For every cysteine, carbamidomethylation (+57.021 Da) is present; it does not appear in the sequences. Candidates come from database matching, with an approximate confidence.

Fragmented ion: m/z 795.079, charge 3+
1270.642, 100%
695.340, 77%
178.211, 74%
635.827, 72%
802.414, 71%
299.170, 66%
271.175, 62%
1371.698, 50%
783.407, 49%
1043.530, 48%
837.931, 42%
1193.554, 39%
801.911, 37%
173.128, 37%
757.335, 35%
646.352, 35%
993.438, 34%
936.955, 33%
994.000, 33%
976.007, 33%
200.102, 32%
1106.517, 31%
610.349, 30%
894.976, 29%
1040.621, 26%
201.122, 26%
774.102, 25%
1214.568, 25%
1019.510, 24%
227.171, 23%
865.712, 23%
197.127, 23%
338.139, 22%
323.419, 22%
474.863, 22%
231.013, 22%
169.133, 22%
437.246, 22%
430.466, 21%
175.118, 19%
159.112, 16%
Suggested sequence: AAGVVIDDTAVTPQYVHGITAER
Certainty: 0.90
Close rivals: none
Modified residues: none
Molecular formula: C104H167N29O35
Theoretical neutral mass: 2382.2179 Da
Explained intensity: 34%
Bond coverage: 8 of 22
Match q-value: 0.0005
Taxon: Mycolicibacterium smegmatis
Order taken from the database: A1-G3, V5-I6, D7-V11, P13-V16, G18-E22
Peak annotations:
y1 175.12
y6 646.35
y7 783.41
y11 1270.64
y11++ 635.83
y12 1371.70
y17++ 936.96
b3 200.10
b4 299.17
a4 271.18

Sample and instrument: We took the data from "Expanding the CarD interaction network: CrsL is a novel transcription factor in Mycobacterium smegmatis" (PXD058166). Sample from Mycolicibacterium smegmatis. Experimental condition: material: cells; genotype: ApeB-FLAG; treatment: anhydrotetracycline induction; dose: 10 ng/mL anhydrotetracycline; time: stationary phase (24 h); medium: Middlebrook 7H9 with 0.2% glycerol and 0.05% Tween 80; extract: anti-FLAG immunoprecipitation eluate. The proteins had been digested by trypsin. Fragmentation by HCD; spectra measured on Orbitrap Fusion Lumos.